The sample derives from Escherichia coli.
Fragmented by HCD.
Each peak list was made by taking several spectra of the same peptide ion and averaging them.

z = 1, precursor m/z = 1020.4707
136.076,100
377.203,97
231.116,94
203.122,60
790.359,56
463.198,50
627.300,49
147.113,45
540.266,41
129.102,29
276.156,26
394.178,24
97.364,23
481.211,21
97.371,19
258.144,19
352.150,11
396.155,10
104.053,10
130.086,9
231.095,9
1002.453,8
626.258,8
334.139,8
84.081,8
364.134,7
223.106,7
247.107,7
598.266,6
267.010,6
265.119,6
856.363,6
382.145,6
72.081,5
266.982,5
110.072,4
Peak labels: y(1) +K = 147.113, y(2) +E = 276.156, y(3) +T = 377.203, y(4) +Y = 540.266, y(5) +S = 627.300, y(6) +Y = 790.359, b(2) +MV = 231.116, b(3) +Y = 394.178, b(4) +S = 481.211, y(1)-H2O = 129.102, y(2)-H2O = 258.144, b(4)-H2O = 463.198, b(5)-H2O = 626.258, a(2) = 203.122, prec-H2O = 1002.453, int(TE) = 231.095, int(YT-H2O) = 247.107, int(YT) = 265.119, int(SYT-H2O) = 334.139, int(SYT) = 352.150, imm. V = 72.081, imm. K-NH3 = 84.081, imm. M = 104.053, imm. Y = 136.076
Best hit: MVYSYTEK [99%]
PTMs: none
Molecular formula: C46H69N9O15S
Explained intensity: 88%
Bond coverage: 6 of 7
Protein: DNA-directed RNA polymerase subunit beta (rpoB, P0A8V2)
Species: Escherichia coli
Order not fixed by the main ion series: M1-V2